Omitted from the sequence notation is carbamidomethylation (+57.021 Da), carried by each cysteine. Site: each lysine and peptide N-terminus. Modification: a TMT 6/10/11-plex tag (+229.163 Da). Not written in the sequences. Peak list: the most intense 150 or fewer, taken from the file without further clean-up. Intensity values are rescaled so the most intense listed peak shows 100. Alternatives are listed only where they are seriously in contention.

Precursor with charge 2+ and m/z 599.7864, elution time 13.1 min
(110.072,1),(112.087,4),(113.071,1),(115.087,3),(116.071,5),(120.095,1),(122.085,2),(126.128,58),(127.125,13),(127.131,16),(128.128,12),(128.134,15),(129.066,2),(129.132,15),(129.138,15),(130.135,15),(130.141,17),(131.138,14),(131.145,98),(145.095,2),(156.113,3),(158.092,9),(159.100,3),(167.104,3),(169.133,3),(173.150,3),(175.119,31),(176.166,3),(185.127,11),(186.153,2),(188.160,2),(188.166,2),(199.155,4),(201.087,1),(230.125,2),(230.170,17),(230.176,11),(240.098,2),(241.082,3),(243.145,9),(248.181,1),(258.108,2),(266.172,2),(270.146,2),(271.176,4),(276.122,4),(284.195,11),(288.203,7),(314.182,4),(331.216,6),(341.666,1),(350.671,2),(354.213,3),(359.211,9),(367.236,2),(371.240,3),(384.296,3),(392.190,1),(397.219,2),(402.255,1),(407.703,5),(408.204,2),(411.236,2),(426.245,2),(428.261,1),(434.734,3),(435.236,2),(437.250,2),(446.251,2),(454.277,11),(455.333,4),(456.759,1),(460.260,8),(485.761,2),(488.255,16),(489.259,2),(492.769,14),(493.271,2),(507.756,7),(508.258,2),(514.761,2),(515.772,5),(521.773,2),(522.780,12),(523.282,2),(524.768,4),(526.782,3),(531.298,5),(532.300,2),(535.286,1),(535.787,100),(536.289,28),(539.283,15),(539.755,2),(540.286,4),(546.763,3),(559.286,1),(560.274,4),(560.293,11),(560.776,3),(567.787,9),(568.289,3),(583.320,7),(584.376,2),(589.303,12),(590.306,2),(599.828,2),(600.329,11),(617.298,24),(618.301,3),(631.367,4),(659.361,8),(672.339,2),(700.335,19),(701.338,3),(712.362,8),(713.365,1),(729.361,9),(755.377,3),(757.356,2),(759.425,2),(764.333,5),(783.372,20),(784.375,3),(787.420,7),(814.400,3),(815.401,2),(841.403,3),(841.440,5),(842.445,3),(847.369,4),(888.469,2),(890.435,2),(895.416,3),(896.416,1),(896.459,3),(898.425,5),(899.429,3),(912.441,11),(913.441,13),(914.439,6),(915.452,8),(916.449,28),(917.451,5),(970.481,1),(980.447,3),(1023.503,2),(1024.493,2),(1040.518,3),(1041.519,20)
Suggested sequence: EEEM[+15.9949]M[+15.9949]IR
Match probability: 99%
Not ruled out: none
Modified residues: oxidation on M4 and oxidation on M5; Calculated monoisotopic mass: 1197.5573 Da; Bond coverage: 6 of 6; Protein match: Splicing factor, proline- and glutamine-rich (SFPQ, P23246); Protein positions: 575-581; Taxon: Homo sapiens
Assignments: 112.087 [immonium R-NH3]; 126.128 [tag reporter]; 127.125 [tag reporter]; 127.131 [tag reporter]; 128.128 [tag reporter]; 128.134 [tag reporter]; 129.132 [tag reporter]; 129.138 [tag reporter]; 130.135 [tag reporter]; 130.141 [tag reporter]; 131.138 [tag reporter]; 131.145 [tag reporter]; 158.092 [y1-NH3]; 175.119 [y1]; 230.170 [cleaved tag]; 271.176 [y2-NH3]; 288.203 [y2]; 331.216 [a1]; 359.211 [b1]; 371.240 [y3-CH4SO]; 460.260 [a2]; 488.255 [b2]; 489.259 [b2+i]; 567.787 [p-CH4SO^2]; 568.289 [p-CH4SO^2+i]; 589.303 [a3]; 590.306 [a3+i]; 617.298 [b3]; 618.301 [b3+i]; 700.335 [b4-CH4SO]; 701.338 [b4-CH4SO+i]; 764.333 [b4]; 847.369 [b5-CH4SO]

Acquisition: Taxonomy: Homo sapiens. Sample details: run type: fraction series; material: cells; fraction: 1. Digestion enzyme: trypsin. How were the spectra acquired? On Q Exactive HF, using HCD.